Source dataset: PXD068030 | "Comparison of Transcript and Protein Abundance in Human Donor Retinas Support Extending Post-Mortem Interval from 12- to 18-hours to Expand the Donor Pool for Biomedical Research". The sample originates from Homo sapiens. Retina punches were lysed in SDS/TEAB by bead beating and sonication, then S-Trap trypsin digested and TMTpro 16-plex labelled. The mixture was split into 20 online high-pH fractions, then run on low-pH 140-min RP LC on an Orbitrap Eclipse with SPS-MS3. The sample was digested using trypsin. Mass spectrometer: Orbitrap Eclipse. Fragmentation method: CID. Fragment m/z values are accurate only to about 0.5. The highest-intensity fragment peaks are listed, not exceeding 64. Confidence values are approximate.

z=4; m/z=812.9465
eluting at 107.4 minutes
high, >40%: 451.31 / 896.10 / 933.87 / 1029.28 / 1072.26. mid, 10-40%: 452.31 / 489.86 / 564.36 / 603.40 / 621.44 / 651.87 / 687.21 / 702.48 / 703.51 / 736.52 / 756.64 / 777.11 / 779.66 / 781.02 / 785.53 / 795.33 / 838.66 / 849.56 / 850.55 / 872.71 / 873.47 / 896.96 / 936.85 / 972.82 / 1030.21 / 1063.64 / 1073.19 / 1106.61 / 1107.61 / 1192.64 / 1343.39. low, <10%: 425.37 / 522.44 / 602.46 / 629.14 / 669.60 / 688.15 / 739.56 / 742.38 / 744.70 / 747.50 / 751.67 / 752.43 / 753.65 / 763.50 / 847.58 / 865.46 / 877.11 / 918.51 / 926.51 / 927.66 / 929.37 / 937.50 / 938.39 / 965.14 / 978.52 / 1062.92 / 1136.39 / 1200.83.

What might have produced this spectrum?
[TMTpro]-LANVFEQPVAEQIEAIQQAEDGLK[TMTpro] (confidence 99%)

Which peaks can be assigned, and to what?
451.31 y1; 1029.28 b16 2+; 1072.26 y17 2+; 872.71 b13 2+; 972.82 b15 2+; 702.48 b4; 1106.61 b7; 621.44 y3; 452.31 y1 isotope; 849.56 b5; 564.36 y2; 736.52 y4; 1107.61 b7 isotope; 1343.39 b22 2+; 1192.64 y8; 603.40 b3; 703.51 b4 isotope; 978.52 b6; 937.50 b14 2+; 865.46 y5; 847.58 y5-H2O; 753.65 y11 2+; 1136.39 y18 2+; 918.51 y6-H2O; 965.14 y15-H2O 2+; 602.46 b8 2+; 1200.83 y19 2+

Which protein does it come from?
Nesprin-1 (SYNE1, Q8NF91), residues 6511 to 6534.

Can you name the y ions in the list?
y1, y2, y3, y4, y5, y8, y11, y17, y18 and y19.

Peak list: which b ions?
b3, b4, b5, b6, b7, b8, b13, b14, b15, b16 and b22.